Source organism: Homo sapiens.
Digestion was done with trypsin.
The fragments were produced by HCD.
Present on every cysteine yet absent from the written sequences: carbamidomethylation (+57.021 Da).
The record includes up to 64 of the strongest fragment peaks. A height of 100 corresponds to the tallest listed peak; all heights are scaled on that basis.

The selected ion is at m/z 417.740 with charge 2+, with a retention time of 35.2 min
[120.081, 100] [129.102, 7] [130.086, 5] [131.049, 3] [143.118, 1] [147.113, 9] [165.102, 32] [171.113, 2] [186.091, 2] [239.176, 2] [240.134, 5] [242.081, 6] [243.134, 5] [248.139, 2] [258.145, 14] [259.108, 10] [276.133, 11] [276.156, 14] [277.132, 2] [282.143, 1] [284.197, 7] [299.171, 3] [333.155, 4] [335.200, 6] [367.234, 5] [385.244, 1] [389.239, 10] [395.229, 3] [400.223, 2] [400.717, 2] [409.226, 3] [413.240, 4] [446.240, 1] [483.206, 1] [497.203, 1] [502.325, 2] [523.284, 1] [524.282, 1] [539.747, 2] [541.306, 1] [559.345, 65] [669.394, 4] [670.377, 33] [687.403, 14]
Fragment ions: y1+ +K = 147.113, y2+ +E = 276.156, y3+ +I = 389.239, y4+ +L = 502.325, y5+ +G = 559.345, y6+ +Q = 687.403, b2+ +FQ = 276.133, b3+ +G = 333.155, b4+ +L = 446.240, y1-H2O+ = 129.102, y1-NH3+ = 130.086, y2-H2O+ = 258.145, y6-H2O+ = 669.394, y6-NH3+ = 670.377, y6-H2O++ = 335.200, b2-NH3+ = 259.108, a2+ = 248.139, p-NH3++ = 409.226, internal GL-CO = 143.118, internal GL = 171.113, internal IE = 243.134, internal GLI = 284.197, internal QGL = 299.171, internal GLIE = 413.240, imm F = 120.081
What it could be:
1) FQGLIEK, 0.99
PTMs: none
Elemental formula: C39H63N9O11
Cleavages seen: 6 of 6
From protein: M-phase inducer phosphatase 3 (CDC25C, P30307)
Protein's organism: Homo sapiens